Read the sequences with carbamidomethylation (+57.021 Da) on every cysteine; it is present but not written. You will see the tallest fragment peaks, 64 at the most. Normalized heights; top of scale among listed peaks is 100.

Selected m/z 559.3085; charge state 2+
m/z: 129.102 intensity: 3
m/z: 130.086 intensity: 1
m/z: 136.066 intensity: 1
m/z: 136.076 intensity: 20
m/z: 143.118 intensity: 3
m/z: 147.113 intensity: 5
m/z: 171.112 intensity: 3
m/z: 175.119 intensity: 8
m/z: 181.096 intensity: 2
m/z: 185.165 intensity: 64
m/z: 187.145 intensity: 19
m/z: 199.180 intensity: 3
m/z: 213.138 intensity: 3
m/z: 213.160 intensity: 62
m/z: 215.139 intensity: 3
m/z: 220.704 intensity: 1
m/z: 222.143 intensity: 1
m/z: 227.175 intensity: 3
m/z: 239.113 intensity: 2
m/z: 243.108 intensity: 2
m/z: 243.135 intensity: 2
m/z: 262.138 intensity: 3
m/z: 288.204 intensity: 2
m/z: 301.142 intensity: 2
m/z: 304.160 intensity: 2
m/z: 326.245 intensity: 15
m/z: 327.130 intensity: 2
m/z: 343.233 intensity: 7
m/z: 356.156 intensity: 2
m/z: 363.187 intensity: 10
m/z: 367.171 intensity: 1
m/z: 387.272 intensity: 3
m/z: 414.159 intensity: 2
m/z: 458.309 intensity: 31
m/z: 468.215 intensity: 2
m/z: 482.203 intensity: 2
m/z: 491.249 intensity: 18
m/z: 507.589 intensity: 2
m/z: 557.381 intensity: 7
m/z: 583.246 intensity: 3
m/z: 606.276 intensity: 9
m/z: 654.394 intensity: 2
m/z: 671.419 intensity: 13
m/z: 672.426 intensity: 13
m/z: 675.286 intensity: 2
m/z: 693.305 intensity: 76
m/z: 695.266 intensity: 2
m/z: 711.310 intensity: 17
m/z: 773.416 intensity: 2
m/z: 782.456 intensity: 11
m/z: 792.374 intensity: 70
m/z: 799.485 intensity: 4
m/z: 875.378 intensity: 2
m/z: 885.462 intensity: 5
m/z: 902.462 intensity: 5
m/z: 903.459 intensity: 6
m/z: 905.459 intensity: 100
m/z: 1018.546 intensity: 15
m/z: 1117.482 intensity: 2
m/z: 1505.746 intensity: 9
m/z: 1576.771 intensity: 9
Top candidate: VLLVSDGATDK (99%)
Modifications: none | Molecular formula: C48H84N12O18 | Monoisotopic mass: 1116.6027 Da | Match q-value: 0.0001 | Taxon: Trichoplusia ni | Neutral mass: 1116.602 Da | Order not shown by the fragments: G7-A8
What each peak is: [(147.113, "y1"), (262.138, "y2"), (363.187, "y3"), (491.249, "y5"), (606.276, "y6"), (693.305, "y7"), (792.374, "y8"), (905.459, "y9"), (1018.546, "y10"), (213.160, "b2"), (326.245, "b3"), (129.102, "y1-H2O"), (130.086, "y1-NH3"), (185.165, "a2"), (199.180, "internal-LL-CO"), (227.175, "internal-LL")]

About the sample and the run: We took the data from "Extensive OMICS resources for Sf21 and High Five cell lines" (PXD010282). Species in the dataset: Spodoptera frugiperda and Trichoplusia ni. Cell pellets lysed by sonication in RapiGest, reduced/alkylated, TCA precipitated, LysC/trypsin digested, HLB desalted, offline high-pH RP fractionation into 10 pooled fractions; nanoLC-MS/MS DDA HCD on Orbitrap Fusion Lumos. The sample: strain: High Five; material: cells; extract: tryptic peptides, high pH reversed-phase prefractionated; method: MaxQuant Andromeda peak list, HCD FTMS. Cleaved with trypsin. Fragments with a clear isotope pattern were recalculated as singly charged ions.